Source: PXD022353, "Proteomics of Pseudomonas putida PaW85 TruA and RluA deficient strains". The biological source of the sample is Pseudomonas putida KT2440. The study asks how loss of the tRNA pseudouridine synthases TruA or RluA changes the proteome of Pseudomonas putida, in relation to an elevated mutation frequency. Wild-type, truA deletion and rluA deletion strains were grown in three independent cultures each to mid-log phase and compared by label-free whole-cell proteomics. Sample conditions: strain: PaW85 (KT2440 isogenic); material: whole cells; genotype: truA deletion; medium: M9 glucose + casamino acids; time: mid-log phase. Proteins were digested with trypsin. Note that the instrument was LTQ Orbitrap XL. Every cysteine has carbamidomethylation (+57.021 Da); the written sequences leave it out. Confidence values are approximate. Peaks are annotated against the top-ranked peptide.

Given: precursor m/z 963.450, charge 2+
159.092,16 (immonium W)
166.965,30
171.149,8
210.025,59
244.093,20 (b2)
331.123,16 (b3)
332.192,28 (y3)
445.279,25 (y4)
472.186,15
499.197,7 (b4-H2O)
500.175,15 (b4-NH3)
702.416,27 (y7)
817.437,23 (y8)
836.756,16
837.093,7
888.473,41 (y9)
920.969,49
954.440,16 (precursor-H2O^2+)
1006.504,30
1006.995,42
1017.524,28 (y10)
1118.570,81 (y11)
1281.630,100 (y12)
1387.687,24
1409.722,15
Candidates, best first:
  QDSWQYTEADGTVLGQK (almost certain)
Formula: C83H124N22O31
Calculated mass: 1924.8803 Da
Backbone bonds with an ion: 10 of 16
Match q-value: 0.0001
Protein: Histidinol dehydrogenase (hisD, P59400)
Location: 110-126
Observed mass: 1924.885 Da